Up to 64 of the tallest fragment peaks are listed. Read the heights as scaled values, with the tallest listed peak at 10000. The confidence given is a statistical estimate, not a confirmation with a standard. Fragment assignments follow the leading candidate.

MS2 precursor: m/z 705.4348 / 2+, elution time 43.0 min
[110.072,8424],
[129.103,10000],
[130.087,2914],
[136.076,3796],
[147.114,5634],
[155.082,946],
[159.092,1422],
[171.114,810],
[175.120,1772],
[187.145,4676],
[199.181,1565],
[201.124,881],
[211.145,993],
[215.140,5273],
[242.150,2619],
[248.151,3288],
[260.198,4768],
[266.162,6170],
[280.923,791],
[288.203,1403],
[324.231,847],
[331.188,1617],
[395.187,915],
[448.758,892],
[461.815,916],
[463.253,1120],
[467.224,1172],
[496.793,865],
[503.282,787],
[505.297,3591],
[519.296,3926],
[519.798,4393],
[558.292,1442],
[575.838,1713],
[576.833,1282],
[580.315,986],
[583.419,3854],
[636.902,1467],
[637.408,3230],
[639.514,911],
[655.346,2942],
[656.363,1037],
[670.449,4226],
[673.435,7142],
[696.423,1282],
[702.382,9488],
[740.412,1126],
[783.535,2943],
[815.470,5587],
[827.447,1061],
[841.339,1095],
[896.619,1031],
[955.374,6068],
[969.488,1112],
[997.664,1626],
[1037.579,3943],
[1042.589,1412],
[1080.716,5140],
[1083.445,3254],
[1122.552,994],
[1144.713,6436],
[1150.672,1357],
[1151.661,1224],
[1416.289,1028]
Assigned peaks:
147.11 → y1
260.20 → y2
583.42 → y5
670.45 → y6
783.54 → y7
896.62 → y8
997.66 → y9
1144.71 → y10
636.90 → y11²⁺
266.16 → b2
740.41 → b6
827.45 → b7
1037.58 → b9
519.30 → b9²⁺
1150.67 → b10
575.84 → b10²⁺
129.10 → y1-H2O
130.09 → y1-NH3
248.15 → b2-H2O
395.19 → b3-H2O
673.44 → prec-CH4SO²⁺
696.42 → prec-H2O²⁺
324.23 → int(PII)
110.07 → Imm-H
519.80 → b9²⁺ M+1
Top hit: HKM[Oxidation]TLISPIILK
ID confidence: 99%
Close rivals: nothing close
Modifications: oxidation on M3
Molecular formula: C65H116N16O16S
Error: +5.3 ppm
Backbone bonds with an ion: 10 of 11
Protein match: Lysine-specific demethylase 4B (KDM4B, O94953)
Observed mass: 1408.855 Da
Order not shown by the fragments: P8-I9

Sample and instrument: Taxonomy: Homo sapiens. Proteolytic enzyme: trypsin. Method used for fragmentation: HCD.